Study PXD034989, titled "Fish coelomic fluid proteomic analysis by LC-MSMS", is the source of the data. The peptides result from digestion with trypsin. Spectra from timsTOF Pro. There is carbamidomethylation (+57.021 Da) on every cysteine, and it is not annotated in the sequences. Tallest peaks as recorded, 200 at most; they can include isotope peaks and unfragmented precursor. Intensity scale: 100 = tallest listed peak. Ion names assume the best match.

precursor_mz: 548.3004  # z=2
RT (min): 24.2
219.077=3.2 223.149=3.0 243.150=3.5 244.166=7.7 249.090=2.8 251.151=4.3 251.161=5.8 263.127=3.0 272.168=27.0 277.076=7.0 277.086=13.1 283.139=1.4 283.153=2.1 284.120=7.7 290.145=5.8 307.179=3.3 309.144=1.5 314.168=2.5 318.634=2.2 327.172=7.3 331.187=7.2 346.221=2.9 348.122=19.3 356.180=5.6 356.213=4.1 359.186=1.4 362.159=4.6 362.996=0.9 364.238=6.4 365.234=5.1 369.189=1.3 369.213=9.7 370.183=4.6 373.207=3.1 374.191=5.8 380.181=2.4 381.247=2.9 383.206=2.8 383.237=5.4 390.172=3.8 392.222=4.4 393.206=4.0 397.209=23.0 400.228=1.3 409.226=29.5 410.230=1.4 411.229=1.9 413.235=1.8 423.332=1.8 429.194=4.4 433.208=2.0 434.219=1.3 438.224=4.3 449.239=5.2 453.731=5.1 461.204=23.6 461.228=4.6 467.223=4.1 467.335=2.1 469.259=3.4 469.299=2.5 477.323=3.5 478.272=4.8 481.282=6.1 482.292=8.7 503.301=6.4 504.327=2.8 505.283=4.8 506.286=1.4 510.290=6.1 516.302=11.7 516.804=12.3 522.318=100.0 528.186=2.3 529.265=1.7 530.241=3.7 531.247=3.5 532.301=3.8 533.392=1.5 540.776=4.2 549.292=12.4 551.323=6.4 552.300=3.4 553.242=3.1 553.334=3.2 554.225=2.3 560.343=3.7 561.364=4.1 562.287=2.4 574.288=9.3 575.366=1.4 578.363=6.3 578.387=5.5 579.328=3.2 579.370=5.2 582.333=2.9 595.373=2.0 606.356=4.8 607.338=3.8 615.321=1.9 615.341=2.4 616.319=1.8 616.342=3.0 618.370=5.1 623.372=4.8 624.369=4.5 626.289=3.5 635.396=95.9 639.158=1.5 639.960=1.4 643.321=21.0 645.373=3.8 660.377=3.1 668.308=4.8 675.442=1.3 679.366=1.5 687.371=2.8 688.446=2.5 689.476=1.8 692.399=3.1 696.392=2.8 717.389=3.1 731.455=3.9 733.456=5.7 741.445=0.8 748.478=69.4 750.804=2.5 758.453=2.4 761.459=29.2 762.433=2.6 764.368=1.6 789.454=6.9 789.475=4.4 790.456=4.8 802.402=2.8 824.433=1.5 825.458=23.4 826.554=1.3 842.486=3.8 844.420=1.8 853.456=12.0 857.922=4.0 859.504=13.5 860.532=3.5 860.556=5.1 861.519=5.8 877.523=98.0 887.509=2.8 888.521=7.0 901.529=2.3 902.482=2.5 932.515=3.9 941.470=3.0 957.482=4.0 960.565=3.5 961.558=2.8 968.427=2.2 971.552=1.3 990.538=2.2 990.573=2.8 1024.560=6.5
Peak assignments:
y4	522.318
y7	877.523
y5	635.396
y6	748.478
y3	409.226
y2	272.168
b4	461.204
b4-CH4SO	397.209
b3	348.122
y7-H2O	859.504
internal M(ox)E	277.086
precursor-CH4SO^2 iso1	516.804
precursor-CH4SO^2	516.302
b5	574.288
b3-CH4SO	284.120
y8	1024.560
b5-CH4SO	510.290
y5-NH3	618.370
y4-NH3	505.283
b6-CH4SO	623.372
internal LH	251.151
y6-NH3	731.455
b2	219.077
internal M(ox)E-CO	249.090
b6	687.371
internal ELIL	469.299
a4	433.208
b7	824.433
y3 iso1	410.230
y4-NH3 iso1	506.286
Top hit: AM(ox)ELILHPR (near certain, 99%)
Formula: C48H82N14O13S
Calculated mass: 1094.5907 Da
Precursor mass error: -4.0 ppm
Intensity explained: 53%
Backbone bonds with an ion: 7 of 8
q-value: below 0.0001
Neutral mass: 1094.586 Da
Residues whose order the peaks leave open: P8-R9